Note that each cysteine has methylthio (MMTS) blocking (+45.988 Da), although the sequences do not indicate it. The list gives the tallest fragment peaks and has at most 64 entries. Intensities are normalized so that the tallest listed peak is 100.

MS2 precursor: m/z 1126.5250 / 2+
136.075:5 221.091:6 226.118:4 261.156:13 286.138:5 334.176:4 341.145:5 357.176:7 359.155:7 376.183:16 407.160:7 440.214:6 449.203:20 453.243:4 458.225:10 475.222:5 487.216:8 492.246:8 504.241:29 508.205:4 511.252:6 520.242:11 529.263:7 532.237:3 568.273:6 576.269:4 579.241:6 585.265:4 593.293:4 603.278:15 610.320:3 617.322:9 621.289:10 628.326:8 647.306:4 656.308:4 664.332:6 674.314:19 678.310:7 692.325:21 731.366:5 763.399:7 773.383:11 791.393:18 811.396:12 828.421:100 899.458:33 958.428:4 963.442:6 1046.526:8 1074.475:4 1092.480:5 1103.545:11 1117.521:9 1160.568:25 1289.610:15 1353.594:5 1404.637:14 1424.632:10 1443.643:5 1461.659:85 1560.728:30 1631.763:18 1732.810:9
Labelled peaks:
261.156,y2
376.183,y3
504.241,y4
617.322,y5
731.366,y6
828.421,y7
899.458,y8
1046.526,y9
1103.545,y10
1160.568,y11
1289.610,y12
1404.637,y13
1461.659,y14
1560.728,y15
1631.763,y16
1732.810,y17
221.091,b2
334.176,b3
449.203,b4
520.242,b5
621.289,b6
692.325,b7
791.393,b8
963.442,b10
1092.480,b11
1353.594,b14
1424.632,b15
359.155,y3-17
487.216,y4-17
811.396,y7-17
1443.643,y14-18
603.278,b6-18
674.314,b7-18
773.383,b8-18
1074.475,b11-18
492.246,a5
593.293,a6
664.332,a7
763.399,a8
1117.521,parent-18(2+)
286.138,GLD internal
357.176,IQD internal
453.243,PNIQ internal
568.273,PNIQD internal
136.075,imm(Y)
Top hit: YGLDATAVGDEGGFAPNIQDNK (confidence 99%)
Formula: C97H146N26O36
Error: -1.7 ppm
Bonds covered: 19 of 21
Source protein: Enolase (HPBE_LOCUS19274, A0A183GB30)
Position in protein: 200-221
Organism: Heligmosomoides polygyrus
Order taken from the database: Y1-G2, N21-K22

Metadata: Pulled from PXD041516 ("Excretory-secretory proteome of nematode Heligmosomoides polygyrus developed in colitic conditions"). Source species: Heligmosomoides polygyrus bakeri. Conditions of this sample: material: excretory-secretory products; time: L4 stage (6 days post infection). Enzymatic digestion was performed using trypsin. Instrument = LTQ Orbitrap Elite.